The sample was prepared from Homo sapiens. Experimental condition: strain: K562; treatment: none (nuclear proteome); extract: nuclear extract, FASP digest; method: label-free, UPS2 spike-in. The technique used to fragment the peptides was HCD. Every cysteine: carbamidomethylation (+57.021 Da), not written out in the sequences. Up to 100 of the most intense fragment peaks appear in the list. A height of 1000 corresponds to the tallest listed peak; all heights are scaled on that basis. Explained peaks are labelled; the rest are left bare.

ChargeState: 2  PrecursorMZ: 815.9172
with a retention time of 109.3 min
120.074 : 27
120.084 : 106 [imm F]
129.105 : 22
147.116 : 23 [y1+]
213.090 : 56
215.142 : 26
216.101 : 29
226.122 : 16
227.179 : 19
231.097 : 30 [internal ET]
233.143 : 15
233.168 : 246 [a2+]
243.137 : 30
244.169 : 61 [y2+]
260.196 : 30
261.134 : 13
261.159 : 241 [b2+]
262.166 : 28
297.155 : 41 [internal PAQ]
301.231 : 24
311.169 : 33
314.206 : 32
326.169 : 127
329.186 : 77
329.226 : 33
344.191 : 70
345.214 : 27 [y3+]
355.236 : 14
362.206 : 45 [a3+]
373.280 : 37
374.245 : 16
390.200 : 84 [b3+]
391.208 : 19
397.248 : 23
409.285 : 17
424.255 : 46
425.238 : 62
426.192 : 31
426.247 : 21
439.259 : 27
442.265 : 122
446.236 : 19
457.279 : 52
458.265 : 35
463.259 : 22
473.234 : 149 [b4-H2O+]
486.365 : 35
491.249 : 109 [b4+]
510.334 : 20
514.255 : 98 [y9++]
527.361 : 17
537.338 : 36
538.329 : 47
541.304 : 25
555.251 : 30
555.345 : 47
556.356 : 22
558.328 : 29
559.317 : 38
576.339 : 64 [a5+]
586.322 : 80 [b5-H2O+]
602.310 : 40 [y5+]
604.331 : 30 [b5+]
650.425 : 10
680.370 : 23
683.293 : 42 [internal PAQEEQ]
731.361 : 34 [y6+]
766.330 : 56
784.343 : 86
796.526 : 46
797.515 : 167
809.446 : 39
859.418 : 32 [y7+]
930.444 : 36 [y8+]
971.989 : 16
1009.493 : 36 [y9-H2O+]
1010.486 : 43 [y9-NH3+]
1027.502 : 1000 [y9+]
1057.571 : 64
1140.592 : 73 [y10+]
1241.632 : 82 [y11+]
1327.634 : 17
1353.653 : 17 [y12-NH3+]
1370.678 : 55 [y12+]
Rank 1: FLETLPAQEEQTPK
Probability correct: 0.99
Also possible: nothing close
Formula: C73H115N17O25; Calculated monoisotopic mass: 1629.8250 Da; Error: -3.2 ppm; Intensity explained: 58%; Precursor neutral mass: 1629.820 Da; Order not fixed by the main ion series: F1-L2, E10-Q11